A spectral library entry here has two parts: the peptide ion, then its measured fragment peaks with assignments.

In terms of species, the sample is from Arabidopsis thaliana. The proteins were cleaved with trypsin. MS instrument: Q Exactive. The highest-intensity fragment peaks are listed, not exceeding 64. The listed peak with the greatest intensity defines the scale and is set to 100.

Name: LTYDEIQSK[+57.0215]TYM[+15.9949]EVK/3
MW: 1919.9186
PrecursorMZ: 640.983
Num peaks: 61
380.144 15 internal TYD
408.141 39 internal YDE
434.192 19
493.226 10 b4
499.259 8
504.247 11 y4-H2O
509.175 15
522.258 12 y4
529.766 9 y8++
539.262 4
553.285 5
585.284 25 y9-NH3++
593.789 15 y9++
597.259 21
602.303 17
607.293 6
620.312 14
622.263 10 b5
628.332 5
633.321 13
650.338 30 y10++
660.414 29
669.374 12
682.858 10 y11-CH4SO++
685.325 15 y5
698.456 6
705.851 12 y11-H2O++
714.861 28 y11++
722.375 21 y6-CH4SO
740.373 28 y12-CH4SO++
749.346 17
750.339 7
763.368 14 y12-H2O++
772.370 67 y12++
779.385 7
786.371 39 y6
797.335 9
806.375 7
821.906 39 y13-CH4SO++
832.436 11
844.896 13 y13-H2O++
853.905 100 y13++
872.432 16 y14-CH4SO++
877.417 14
880.395 7
890.449 6
894.380 31
896.391 21
904.427 64 y14++
907.481 12
971.493 27 y7
994.520 42 y8-CH4SO
1039.451 13
1058.520 83 y8
1082.634 23
1105.543 29
1107.523 11
1122.578 41 y9-CH4SO
1126.483 19
1169.553 22 y9-NH3
1186.575 69 y9
Match probability: 90%

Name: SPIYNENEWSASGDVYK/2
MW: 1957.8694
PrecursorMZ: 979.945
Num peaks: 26
580.329 53
668.328 14 y6
704.327 6 b6
739.361 11 y7
774.354 11
826.396 25 y8
830.893 11
880.433 11
882.523 7
902.447 6
944.466 6
947.407 6 b8
962.486 29
971.477 13
1012.475 29 y9
1017.466 11
1141.518 15 y10
1189.518 13
1255.559 28 y11
1290.565 35
1384.611 28 y12
1416.699 19
1460.671 47
1498.649 56 y13
1547.701 97
1661.722 100 y14
Match probability: 99%